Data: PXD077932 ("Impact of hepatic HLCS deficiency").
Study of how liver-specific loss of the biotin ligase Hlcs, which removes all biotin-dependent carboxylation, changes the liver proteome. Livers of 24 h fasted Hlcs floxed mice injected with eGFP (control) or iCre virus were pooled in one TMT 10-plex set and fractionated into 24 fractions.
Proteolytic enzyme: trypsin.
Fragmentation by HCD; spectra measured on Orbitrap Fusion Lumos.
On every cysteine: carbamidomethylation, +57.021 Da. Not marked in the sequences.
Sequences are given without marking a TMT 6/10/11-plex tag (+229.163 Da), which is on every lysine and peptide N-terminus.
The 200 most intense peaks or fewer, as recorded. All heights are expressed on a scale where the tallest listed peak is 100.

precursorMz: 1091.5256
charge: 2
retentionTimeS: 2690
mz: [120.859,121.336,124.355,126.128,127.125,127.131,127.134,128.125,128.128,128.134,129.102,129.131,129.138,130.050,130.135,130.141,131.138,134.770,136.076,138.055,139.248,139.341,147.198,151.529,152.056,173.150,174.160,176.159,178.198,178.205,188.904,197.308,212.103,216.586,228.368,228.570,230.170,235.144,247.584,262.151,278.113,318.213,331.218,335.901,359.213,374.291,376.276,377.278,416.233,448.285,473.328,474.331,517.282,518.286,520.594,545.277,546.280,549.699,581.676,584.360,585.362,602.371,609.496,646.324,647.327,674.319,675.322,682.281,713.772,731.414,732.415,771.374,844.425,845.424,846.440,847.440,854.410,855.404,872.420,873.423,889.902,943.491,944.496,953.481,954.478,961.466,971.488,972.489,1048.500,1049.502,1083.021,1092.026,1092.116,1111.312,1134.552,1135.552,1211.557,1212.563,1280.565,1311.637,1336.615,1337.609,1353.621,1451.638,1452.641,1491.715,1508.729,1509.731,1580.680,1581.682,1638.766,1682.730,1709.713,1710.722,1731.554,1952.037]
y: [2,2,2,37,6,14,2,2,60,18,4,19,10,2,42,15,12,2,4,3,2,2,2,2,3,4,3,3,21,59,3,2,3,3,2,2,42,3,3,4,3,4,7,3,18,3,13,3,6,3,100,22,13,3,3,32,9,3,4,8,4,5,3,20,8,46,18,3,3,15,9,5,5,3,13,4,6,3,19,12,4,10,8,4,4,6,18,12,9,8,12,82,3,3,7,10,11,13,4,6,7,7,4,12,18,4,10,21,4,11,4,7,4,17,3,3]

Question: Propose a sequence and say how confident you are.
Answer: {"EGEEPTVYSDDEEPK": "99%"}

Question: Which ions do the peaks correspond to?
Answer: y2 at 473.328, reporter ion at 128.128, b4 at 674.319, intact tag at 230.170, reporter ion at 130.135, reporter ion at 126.128, b3 at 545.277, y2 iso1 at 474.331, a4 at 646.324, b6 at 872.420, reporter ion at 129.131, reporter ion at 128.134, b7 at 971.488, b1 at 359.213, b4 iso1 at 675.322, b11 iso1 at 1452.641, reporter ion at 130.141, y4 at 731.414, reporter ion at 127.131, a3 at 517.282, y5 at 846.440, y8 iso1 at 1212.563, y1 at 376.276, reporter ion at 131.138, b11 at 1451.638, prec-NH3(2+) at 1083.021, b6 iso1 at 873.423, b7 iso1 at 972.489, y8 at 1211.557, a7 at 943.491, y11 at 1508.729, reporter ion at 129.138, b3 iso1 at 546.280, y7 at 1048.500, y4 iso1 at 732.415, a4 iso1 at 647.327, y7 iso1 at 1049.502, a7 iso1 at 944.496, y3-H2O at 584.360, b10 iso1 at 1337.609, b8 at 1134.552, a1 at 331.218, b10 at 1336.615, reporter ion at 127.125, b6-H2O at 854.410, b2 at 416.233, y6 at 961.466, y3 at 602.371, b5 at 771.374, a6 at 844.425, y11-NH3 at 1491.715, y5 iso1 at 847.440, b7-H2O iso1 at 954.478, b7-H2O at 953.481, y3-H2O iso1 at 585.362, imm. Y at 136.076, b13 at 1709.713, b12 at 1580.680, a6 iso1 at 845.424, y1 iso1 at 377.278, a3 iso1 at 518.286, reporter ion at 128.125, reporter ion at 127.134